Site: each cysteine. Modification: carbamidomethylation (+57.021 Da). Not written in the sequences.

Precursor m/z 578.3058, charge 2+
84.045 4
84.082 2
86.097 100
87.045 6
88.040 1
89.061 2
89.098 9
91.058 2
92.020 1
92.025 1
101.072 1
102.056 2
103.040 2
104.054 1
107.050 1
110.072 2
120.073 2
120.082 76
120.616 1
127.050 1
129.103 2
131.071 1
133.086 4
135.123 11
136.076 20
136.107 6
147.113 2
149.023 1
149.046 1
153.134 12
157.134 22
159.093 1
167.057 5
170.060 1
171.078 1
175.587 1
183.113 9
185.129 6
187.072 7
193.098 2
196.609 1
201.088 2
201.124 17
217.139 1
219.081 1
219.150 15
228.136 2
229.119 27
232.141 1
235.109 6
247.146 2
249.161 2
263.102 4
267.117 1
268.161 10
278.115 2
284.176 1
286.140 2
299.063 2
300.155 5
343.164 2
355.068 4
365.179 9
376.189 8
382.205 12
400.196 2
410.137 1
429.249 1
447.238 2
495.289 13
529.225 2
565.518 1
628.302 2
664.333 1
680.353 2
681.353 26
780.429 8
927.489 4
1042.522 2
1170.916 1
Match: IDFVGELNDK(+6)
Confidence in the match: confident, 99%
Modified residues: a heavy SILAC label on K10; Error: +4.8 ppm; Matched intensity: 72%; Cleavages seen: 8 of 9; Protein: Puromycin-sensitive aminopeptidase (Npepps, Q11011); Protein positions: 147-156
Peak annotations: E-H2O immonium at 84.045, L/I immonium at 86.097, D immonium at 88.040, E immonium at 102.056, F immonium at 120.082, y(1)-H2O+ at 135.123, y(1)-NH3+ at 136.107, y(1)+ at 153.134, int. GE at 187.072, a(2)+ at 201.124, int. FV-CO at 219.150, int. LN at 228.136, b(2)+ at 229.119, int. DF-CO at 235.109, int. FV at 247.146, int. DF at 263.102, y(2)+ at 268.161, int. VGE at 286.140, int. GEL at 300.155, int. LND at 343.164, y(3)-NH3+ at 365.179, b(3)+ at 376.189, y(3)+ at 382.205, y(4)+ at 495.289, y(6)-NH3+ at 664.333, y(6)+ at 681.353, y(7)+ at 780.429, y(8)+ at 927.489, y(9)+ at 1042.522

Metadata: Biological source: Mus musculus. The study measures protein turnover and expression of intestinal epithelial cell proteins in mice by in vivo stable isotope labelling over time. Five intestinal segments are compared, and germ-free mice are compared with conventionally raised mice. Epithelial cells were lysed in boiling SDS buffer, digested with LysC by FASP and fractionated by SAX into pH fractions. Mucus samples were prepared by FASP with guanidinium chloride. Analysis was by nanoLC-MS/MS on a Q Exactive. Fragmentation used: HCD.